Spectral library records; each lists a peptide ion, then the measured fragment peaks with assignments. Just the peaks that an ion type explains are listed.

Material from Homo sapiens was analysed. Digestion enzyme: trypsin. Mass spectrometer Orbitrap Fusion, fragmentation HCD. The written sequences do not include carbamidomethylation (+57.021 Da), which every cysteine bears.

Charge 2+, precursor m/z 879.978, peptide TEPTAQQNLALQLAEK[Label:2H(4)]
• 151.138 61 "y1"
• 171.114 76 "internal-PT-28"
• 181.096 97 "internal-PT-18"
• 199.107 193 "internal-PT"
• 203.102 139 "a2"
• 231.097 139 "b2"
• 252.133 244 "internal-PTA-18"
• 270.144 118 "internal-PTA"
• 280.180 109 "y2"
• 351.216 183 "y3"
• 398.203 200 "internal-PTAQ"
• 464.301 176 "y4"
• 482.231 78 "b5-18"
• 500.230 93 "b5"
• 526.264 115 "internal-PTAQQ"
• 592.365 202 "y5"
• 621.359 85 "y11-18^2+"
• 705.445 228 "y6"
• 755.921 94 "y14-18^2+"
• 756.420 184 "y14-17^2+"
• 764.935 1000 "y14^2+"
• 776.478 345 "y7"
• 889.566 217 "y8"
• 1003.613 431 "y9"
• 1114.637 135 "y10-17"
• 1131.664 355 "y10"
• 1259.720 306 "y11"
• 1431.802 119 "y13"
Reliability: 0.99

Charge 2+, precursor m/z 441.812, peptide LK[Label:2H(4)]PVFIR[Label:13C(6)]
• 120.080 28 "imm(F)"
• 169.134 59 "internal-PV-28"
• 181.139 77 "y1"
• 197.129 52 "internal-PV"
• 229.185 14 "b2-17"
• 233.164 21 "internal-FI-28"
• 246.211 35 "b2"
• 261.160 16 "internal-FI"
• 277.195 24 "y2-17"
• 294.223 13 "y2"
• 319.210 64 "y5^2+"
• 344.197 66 "internal-PVF"
• 424.263 58 "y3-17"
• 540.358 104 "y4"
• 620.389 45 "y5-17"
• 637.414 1000 "y5"
Reliability: 0.95